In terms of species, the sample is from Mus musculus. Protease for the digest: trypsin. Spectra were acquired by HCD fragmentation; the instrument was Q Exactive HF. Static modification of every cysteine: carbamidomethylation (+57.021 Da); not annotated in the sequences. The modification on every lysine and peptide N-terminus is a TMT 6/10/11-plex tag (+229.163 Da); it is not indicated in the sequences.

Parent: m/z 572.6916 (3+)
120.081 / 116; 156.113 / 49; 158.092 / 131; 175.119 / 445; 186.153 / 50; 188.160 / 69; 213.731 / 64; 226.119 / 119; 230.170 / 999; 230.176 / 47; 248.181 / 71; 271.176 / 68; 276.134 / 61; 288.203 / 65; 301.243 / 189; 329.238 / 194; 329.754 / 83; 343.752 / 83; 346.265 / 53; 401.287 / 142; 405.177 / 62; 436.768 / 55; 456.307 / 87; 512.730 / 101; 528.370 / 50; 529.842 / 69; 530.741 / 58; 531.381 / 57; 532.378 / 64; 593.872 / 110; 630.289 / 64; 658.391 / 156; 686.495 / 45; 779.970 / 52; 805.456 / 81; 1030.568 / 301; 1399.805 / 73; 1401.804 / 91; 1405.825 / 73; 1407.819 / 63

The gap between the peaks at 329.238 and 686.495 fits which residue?
The gap equals 357.257 and corresponds to lysine (K) with a TMT 6/10/11-plex tag, which has a residue mass of 357.258.

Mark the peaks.
- cleaved tag, 230.170
- y1, 175.119
- y8, 1030.568
- b1, 329.238
- a1, 301.243
- y5, 658.391
- y3, 401.287
- y1-NH3, 158.092
- PQ internal, 226.119
- imm F, 120.081
- b6^2+, 593.872
- b4^2+, 456.307
- b2^2+, 343.752
- y6, 805.456
- b5^2+, 529.842
- y2-NH3, 271.176
- y2, 288.203
- PQFQE internal, 630.289
- FQE internal, 405.177
- QF internal, 276.134
- b2, 686.495

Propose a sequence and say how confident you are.
#1 VKPQFQEILR [secure, 99%]

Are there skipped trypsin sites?
No missed cleavages.